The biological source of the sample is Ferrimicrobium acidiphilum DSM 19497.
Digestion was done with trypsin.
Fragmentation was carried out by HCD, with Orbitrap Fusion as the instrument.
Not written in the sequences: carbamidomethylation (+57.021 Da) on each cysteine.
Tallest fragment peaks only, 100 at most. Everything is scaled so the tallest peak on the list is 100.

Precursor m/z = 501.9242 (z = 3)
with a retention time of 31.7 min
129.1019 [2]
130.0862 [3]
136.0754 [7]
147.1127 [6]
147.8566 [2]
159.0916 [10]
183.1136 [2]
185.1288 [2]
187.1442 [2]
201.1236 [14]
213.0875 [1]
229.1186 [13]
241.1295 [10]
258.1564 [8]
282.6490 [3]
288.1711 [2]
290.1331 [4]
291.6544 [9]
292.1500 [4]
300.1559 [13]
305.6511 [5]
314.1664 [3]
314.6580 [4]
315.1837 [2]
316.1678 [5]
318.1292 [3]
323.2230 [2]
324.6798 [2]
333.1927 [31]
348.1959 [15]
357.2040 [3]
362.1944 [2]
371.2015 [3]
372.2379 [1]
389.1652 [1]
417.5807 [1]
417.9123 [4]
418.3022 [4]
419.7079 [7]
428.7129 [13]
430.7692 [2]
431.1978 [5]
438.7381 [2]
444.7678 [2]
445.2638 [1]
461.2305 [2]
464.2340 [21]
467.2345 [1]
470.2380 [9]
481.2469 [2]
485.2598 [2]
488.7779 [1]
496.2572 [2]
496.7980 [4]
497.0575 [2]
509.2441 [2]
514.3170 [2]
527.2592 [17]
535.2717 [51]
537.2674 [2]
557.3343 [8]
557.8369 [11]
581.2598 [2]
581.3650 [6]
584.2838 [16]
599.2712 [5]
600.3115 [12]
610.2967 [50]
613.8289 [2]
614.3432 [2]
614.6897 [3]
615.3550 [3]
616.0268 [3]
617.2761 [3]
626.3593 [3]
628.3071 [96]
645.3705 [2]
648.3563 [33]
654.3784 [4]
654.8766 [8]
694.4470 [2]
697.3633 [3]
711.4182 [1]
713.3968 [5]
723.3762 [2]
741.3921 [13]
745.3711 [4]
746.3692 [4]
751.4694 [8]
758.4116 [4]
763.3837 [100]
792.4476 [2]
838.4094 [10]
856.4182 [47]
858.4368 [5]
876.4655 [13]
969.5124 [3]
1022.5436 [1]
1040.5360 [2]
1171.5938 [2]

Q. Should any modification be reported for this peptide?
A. Negative.

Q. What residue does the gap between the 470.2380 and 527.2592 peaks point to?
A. The residue matching the gap of 57.0212 is glycine (G), residue mass 57.0215.

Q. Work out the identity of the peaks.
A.
  147.1127 y1 +K
  333.1927 y2 +W
  464.2340 y3 +M
  535.2717 y4 +A
  648.3563 y5 +L
  324.6798 y5(2+)
  763.3837 y6 +D
  876.4655 y7 +I
  438.7381 y7(2+)
  258.1564 b2 +TR
  470.2380 b4 +PD
  527.2592 b5 +G
  628.3071 b6 +T
  314.6580 b6(2+)
  741.3921 b7 +I
  371.2015 b7(2+)
  856.4182 b8 +D
  428.7129 b8(2+)
  969.5124 b9 +L
  485.2598 b9(2+)
  1040.5360 b10 +A
  129.1019 y1-H2O
  130.0862 y1-NH3
  315.1837 y2-H2O
  316.1678 y2-NH3
  745.3711 y6-H2O
  241.1295 b2-NH3
  509.2441 b5-H2O
  610.2967 b6-H2O
  305.6511 b6-H2O(2+)
  723.3762 b7-H2O
  362.1944 b7-H2O(2+)
  838.4094 b8-H2O
  419.7079 b8-H2O(2+)
  600.3115 a6
  713.3968 a7
  496.2572 precursor-NH3(3+)
  185.1288 int LA
  201.1236 int ID-CO
  213.0875 int PD
  229.1186 int ID
  290.1331 int MW-CO
  300.1559 int DLA
  318.1292 int MW
  389.1652 int AMW
  431.1978 int DLAM
  599.2712 int PDGTID
  159.0916 imm W

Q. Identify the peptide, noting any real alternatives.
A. TRPDGTIDLAMWK, 99%

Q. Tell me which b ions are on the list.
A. b2, b4, b5, b6, b7, b8, b9 and b10.